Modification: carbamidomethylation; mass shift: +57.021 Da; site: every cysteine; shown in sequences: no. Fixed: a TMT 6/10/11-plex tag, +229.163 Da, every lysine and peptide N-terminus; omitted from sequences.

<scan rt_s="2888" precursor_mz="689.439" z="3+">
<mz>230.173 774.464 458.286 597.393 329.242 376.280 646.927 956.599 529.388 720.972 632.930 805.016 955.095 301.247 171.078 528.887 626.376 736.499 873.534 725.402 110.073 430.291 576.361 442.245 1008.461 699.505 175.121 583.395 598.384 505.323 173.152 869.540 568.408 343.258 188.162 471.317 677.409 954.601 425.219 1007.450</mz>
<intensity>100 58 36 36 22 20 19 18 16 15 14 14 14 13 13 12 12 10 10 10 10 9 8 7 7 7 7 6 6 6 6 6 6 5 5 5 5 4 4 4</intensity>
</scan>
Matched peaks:
mz,ion
376.280,y1
505.323,y2
576.361,y3
677.409,y4
774.464,y5
873.534,y6
720.972,y9++
805.016,y11++
869.540,y12++
329.242,b1
458.286,b2
626.376,b4
597.393,b7++
646.927,b8++
301.247,a1
430.291,a2
598.384,a4
568.408,int. PLK
736.499,int. PAPLK
230.173,cleaved tag
Ranking:
1. VEPAPLKVPTAEK 0.99
Mods: only the fixed ones
Molecular formula: C87[13C]12H167N18[15N]3O25
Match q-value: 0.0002
Neutral mass: 2065.295 Da
Order taken from the database: P3-A4, P5-K7

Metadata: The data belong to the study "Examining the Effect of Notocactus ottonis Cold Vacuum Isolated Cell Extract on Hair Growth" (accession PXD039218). Sample details: organism: Mus musculus; material: skin; treatment: vehicle (propylene glycol, ethanol, water); time: 1 week; fraction: 4. Cleaved with trypsin. Fragmentation: HCD; instrument: Q Exactive.